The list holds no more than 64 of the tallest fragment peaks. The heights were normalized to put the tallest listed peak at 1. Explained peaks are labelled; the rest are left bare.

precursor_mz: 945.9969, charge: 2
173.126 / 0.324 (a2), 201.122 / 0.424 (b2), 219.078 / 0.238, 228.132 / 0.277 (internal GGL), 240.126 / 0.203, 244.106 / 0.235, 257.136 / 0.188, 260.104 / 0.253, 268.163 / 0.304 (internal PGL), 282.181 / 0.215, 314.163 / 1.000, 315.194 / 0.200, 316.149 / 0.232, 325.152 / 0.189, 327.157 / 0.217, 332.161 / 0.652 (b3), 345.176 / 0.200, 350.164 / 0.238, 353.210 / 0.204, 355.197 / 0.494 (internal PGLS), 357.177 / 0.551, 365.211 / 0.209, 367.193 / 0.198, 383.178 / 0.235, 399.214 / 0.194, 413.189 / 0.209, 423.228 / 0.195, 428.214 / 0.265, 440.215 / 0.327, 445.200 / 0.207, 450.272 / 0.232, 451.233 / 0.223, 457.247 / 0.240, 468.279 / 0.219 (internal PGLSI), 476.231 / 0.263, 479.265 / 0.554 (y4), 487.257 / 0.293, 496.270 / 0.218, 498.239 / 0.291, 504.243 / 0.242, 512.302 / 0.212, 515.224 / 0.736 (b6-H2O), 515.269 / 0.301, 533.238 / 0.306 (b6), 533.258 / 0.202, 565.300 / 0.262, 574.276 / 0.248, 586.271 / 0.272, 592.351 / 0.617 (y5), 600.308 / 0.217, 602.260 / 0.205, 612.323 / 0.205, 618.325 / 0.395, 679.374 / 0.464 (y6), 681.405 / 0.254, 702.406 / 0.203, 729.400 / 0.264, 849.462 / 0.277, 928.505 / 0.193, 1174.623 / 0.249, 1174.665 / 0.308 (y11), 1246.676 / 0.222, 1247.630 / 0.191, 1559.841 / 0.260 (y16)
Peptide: SLMSGGLAEVPGLSINFAK, probability 0.90
Modified residues: none | Elemental formula: C84H139N21O26S | Precursor error: -6.8 ppm | Explained intensity: 32% | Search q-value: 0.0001 | Source protein: Peroxisomal multifunctional enzyme type 2 (Hsd17b4, P97852) | Species: Rattus norvegicus | Order taken from the database: S1-L2, S4-G6, L7-A8, E9-L13, N16-K19

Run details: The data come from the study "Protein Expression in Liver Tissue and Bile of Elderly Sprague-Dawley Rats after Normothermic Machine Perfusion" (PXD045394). In terms of species, the sample is from Rattus norvegicus. Protease for the digest: trypsin. The peptides were measured on impact II.